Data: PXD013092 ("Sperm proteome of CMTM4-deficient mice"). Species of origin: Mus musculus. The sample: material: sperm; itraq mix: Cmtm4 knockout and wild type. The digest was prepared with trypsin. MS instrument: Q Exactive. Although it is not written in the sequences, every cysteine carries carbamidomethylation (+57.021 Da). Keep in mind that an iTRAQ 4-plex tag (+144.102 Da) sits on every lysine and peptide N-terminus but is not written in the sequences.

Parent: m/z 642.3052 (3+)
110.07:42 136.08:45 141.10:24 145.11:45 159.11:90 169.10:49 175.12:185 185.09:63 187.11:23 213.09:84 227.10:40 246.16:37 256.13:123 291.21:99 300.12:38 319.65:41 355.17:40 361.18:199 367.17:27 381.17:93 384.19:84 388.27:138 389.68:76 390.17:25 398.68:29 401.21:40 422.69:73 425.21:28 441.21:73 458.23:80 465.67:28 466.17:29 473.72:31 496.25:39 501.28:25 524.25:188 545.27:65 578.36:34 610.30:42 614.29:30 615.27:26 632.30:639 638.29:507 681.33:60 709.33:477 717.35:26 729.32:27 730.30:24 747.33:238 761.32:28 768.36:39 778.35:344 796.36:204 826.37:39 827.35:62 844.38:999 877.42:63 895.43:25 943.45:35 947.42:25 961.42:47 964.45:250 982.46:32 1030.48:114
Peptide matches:
- TDYNASVSVPDSSGPER, 0.99
Monoisotopic mass: 1923.8932 Da | Intensity explained: 85% | Bond coverage: 15 of 16 | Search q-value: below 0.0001 | Protein's organism: Mus musculus | Measured neutral mass: 1923.894 Da
Peak labels:
175.12,y1
401.21,y3
458.23,y4
545.27,y5
632.30,y6
747.33,y7
844.38,y8
422.69,y8^2+
943.45,y9
1030.48,y10
246.16,b1
361.18,b2
524.25,b3
638.29,b4
709.33,b5
796.36,b6
895.43,b7
982.46,b8
384.19,y3-NH3
441.21,y4-NH3
614.29,y6-H2O
615.27,y6-NH3
729.32,y7-H2O
730.30,y7-NH3
826.37,y8-H2O
827.35,y8-NH3
778.35,b6-H2O
877.42,b7-H2O
964.45,b8-H2O
496.25,a3
610.30,a4
681.33,a5
768.36,a6
159.11,int. SV-CO
169.10,int. SV-H2O
185.09,int. PD-CO
187.11,int. SV
213.09,int. PD
227.10,int. PE
300.12,int. PDS
136.08,Y immonium
145.11,intact tag